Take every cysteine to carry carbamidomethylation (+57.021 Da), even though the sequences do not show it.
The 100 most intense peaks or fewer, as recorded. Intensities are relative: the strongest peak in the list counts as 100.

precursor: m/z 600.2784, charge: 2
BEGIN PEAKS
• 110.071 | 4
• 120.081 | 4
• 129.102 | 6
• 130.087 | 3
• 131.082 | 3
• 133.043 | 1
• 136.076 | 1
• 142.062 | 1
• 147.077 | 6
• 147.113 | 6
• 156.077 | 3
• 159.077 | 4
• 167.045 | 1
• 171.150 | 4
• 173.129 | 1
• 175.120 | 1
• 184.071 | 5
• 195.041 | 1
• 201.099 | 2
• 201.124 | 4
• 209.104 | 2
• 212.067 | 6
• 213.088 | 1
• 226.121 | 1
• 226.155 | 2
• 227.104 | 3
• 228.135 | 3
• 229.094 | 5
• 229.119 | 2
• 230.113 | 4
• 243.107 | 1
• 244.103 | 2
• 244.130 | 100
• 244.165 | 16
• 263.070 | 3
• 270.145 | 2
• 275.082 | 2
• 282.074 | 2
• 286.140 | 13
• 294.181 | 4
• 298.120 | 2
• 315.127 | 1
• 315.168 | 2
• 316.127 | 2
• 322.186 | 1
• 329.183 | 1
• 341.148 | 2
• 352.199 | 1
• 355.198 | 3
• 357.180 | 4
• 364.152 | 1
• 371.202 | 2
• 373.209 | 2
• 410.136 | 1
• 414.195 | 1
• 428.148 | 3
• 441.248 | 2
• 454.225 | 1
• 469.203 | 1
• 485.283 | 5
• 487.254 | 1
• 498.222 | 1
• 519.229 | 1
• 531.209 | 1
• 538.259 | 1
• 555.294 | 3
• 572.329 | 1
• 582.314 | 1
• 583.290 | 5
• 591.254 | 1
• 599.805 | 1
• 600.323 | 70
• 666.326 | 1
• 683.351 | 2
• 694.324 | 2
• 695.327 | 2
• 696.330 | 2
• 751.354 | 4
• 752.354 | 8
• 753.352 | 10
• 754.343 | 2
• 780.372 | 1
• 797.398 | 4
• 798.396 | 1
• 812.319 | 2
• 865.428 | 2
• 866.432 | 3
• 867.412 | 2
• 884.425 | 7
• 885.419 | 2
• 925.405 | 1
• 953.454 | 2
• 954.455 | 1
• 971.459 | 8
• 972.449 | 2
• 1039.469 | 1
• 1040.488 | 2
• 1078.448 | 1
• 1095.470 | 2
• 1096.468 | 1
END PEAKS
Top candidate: NNSSNQNFFK
Match probability: 0.99
Modifications: none | Chemical formula: C51H74N16O18 | Calculated mass: 1198.5367 Da | Mass error: +4.6 ppm | Share of listed intensity explained: 17% | Bond coverage: 8 of 9 | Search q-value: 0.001 | Source protein: General vesicular transport factor p115 (uso1, Q7ZW40) | Residues: 246-255 | Species: Danio rerio
Peak assignments:
imm F 120.081
y1-H2O 129.102
y1-NH3 130.087
y1 147.113
a2 201.099
b2-NH3 212.067
b2 229.094
y2 294.181
b3-H2O 298.120
b3 316.127
y3 441.248
y4-NH3 538.259
y4 555.294
y5-NH3 666.326
y5 683.351
y6-NH3 780.372
y6 797.398
y6 isotope 798.396
y7-NH3 867.412
y7 884.425
y8-H2O 953.454
y8-H2O isotope 954.455
y8 971.459

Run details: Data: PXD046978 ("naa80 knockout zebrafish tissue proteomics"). Source organism: Danio rerio. The sample: material: gut; genotype: wild type. The sample was digested using trypsin. Peptides were fragmented with HCD and the spectra were recorded on Orbitrap Exploris 480.